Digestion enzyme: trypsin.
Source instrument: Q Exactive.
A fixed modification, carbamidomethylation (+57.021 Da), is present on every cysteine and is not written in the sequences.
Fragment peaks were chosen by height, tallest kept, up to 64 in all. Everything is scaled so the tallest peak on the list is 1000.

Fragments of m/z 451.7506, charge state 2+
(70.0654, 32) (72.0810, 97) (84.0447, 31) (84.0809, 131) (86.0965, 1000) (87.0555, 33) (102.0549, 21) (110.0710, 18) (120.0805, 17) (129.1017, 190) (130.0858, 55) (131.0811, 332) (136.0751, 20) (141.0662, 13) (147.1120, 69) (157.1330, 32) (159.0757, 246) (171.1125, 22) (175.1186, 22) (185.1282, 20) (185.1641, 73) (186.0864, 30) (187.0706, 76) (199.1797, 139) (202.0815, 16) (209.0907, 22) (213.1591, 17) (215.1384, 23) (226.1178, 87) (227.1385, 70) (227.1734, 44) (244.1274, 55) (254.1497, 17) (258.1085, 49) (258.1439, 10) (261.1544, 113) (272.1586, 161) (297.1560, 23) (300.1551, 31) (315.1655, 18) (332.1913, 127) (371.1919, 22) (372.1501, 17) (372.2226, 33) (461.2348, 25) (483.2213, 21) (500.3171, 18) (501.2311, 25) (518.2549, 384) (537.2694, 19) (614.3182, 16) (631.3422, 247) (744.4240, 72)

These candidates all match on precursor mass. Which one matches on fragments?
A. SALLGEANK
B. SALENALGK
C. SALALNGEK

Pick A, SALLGEANK. Matched fragment ions of the b and y series: 9 for A, 5 for B and 5 for C.

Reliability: confident, 99%
Fragment annotation:
147.1120 → y1
261.1544 → y2
332.1913 → y3
461.2348 → y4
518.2549 → y5
631.3422 → y6
744.4240 → y7
159.0757 → b2
272.1586 → b3
129.1017 → y1-18
130.0858 → y1-17
244.1274 → y2-17
315.1655 → y3-17
501.2311 → y5-17
141.0662 → b2-18
254.1497 → b3-18
131.0811 → a2
157.1330 → internal AL-28
171.1125 → internal LG
185.1282 → internal AL
186.0864 → internal AN
187.0706 → internal GE
199.1797 → internal LL-28
227.1734 → internal LL
258.1085 → internal GEA
300.1551 → internal LGE
371.1919 → internal LGEA
372.1501 → internal GEAN
84.0447 → imm E-18
84.0809 → imm K-17
86.0965 → imm L/I
87.0555 → imm N
102.0549 → imm E